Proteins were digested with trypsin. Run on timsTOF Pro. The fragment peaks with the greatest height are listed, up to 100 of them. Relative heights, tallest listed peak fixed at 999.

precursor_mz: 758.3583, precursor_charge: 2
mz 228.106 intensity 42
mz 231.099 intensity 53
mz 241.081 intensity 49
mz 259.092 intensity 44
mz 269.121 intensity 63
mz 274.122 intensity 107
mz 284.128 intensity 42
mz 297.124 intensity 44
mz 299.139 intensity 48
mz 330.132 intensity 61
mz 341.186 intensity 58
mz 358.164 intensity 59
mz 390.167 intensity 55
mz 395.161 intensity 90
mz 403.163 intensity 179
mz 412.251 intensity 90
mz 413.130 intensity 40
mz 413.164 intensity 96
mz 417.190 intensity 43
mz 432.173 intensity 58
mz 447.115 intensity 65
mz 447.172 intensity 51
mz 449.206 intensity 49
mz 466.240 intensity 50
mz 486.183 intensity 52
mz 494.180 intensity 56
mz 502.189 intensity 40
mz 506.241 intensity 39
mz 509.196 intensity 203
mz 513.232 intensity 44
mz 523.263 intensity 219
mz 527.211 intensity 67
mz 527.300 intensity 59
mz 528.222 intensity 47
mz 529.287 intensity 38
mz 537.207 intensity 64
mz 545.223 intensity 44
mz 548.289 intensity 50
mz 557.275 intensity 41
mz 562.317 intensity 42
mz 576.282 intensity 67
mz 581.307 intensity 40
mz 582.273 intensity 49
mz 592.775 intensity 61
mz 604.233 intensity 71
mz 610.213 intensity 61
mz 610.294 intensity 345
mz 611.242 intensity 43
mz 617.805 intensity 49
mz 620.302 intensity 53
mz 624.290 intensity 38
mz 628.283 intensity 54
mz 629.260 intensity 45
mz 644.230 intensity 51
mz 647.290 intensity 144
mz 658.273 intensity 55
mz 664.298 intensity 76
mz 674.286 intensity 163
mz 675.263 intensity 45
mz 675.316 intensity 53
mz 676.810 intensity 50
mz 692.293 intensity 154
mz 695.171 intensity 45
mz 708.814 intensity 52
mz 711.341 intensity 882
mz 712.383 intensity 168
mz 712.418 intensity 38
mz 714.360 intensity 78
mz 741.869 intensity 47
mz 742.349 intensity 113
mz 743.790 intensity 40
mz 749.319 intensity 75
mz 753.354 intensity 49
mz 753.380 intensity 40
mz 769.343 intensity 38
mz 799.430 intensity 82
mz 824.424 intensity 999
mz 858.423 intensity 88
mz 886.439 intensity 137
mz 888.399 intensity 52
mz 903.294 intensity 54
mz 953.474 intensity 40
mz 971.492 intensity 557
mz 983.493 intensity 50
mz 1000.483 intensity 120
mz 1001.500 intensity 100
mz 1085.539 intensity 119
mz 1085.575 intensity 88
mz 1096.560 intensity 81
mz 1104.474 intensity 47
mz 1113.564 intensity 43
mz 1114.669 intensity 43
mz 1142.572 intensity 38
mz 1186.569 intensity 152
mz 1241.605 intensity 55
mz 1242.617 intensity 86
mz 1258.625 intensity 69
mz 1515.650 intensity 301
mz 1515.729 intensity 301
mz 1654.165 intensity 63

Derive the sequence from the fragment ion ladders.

A neutral mass of 1514.702 Da follows from the precursor at m/z 758.3583 with charge 2+.

y-ion ladder, read starting at the C-terminus, from H2O plus a proton (19.018):
y? 466.240: +447.222 = residues left unassigned
y? 523.263: +57.023 = G
y? 610.294: +87.031 = S
y? 711.341: +101.047 = T
y? 824.424: +113.083 = L/I
y? 971.492: +147.068 = F
y? 1085.539: +114.047 = N
y? 1186.569: +101.030 = T
Intact peptide (MH+) less the final y ion: 329.14 = residues left unassigned

The b ions, taken from the N-terminus, build up from a proton (1.007):
b2 259.092: +258.085 = a gap consistent with E + E
b3 330.132: +71.040 = A
b5 545.223: +215.091 = a mass that would fit N + T, or Q + S
b6 692.293: +147.070 = F

Partial sequence: [258.085]ATNFLTSG[447.222]. L stands for leucine or isoleucine, which have the same mass.

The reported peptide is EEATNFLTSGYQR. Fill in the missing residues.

Gap 258.085 -> EE (258.085)
Gap 447.222 -> YQR (447.223)
Calculated mass 1514.700 Da; observed 1514.702 Da.

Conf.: 99%
Interpreted peaks: a2 at 231.099 | b2-H2O at 241.081 | b2 at 259.092 | b3 at 330.132 | b4-H2O at 413.164 | y3-NH3 at 449.206 | y3 at 466.240 | y4-NH3 at 506.241 | y4 at 523.263 | b5-H2O at 527.211 | b5 at 545.223 | y5 at 610.294 | y11-H2O++ at 620.302 | a6 at 664.298 | b6-H2O at 674.286 | b6-NH3 at 675.263 | b6 at 692.293 | y6 at 711.341 | y7 at 824.424 | b8-H2O at 888.399 | y8-H2O at 953.474 | y8 at 971.492 | y9 at 1085.539 | y10 at 1186.569